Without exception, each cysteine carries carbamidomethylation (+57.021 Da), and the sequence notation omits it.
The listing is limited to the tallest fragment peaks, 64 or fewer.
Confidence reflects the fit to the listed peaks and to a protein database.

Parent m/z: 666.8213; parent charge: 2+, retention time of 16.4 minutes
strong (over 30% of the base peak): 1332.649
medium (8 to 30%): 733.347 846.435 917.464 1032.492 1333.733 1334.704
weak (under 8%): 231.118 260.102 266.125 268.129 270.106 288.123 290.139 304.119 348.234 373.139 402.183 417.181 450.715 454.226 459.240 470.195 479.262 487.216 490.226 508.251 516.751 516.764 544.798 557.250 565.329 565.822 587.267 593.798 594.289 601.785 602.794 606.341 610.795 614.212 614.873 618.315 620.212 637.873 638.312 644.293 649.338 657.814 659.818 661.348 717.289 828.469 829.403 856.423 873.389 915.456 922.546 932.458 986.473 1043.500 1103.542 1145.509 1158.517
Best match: GATADAIDKAEDR (99%)
Elemental formula: C53H89N17O23; Precursor error: -2.8 ppm; Matched intensity: 31%; Cleavages seen: 11 of 12; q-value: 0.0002; From protein: Carbamoyl phosphate synthase large chain (carB, P63737); Species: Escherichia coli; Precursor neutral mass: 1331.628 Da; Termini: one end was not made by the enzyme
Peaks accounted for:
mz,ion
490.226,y4+
618.315,y5+
733.347,y6+
846.435,y7+
917.464,y8+
459.240,y8++
1032.492,y9+
516.751,y9++
1103.542,y10+
602.794,y11++
638.312,y12++
487.216,b6+
1043.500,b11+
1158.517,b12+
829.403,y7-NH3+
593.798,y11-H2O++
594.289,y11-NH3++
657.814,parent-H2O++

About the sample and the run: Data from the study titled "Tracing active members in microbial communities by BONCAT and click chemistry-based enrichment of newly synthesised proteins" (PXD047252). Organisms in this study: Saccharomyces cerevisiae and Escherichia coli str. K-12 substr. W3110. Sample conditions: extract: newly synthesised protein eluate (amino acid-blocked streptavidin beads). Digestion was done with trypsin. The experiment used Bruker Daltonics timsTOF series as its mass spectrometer.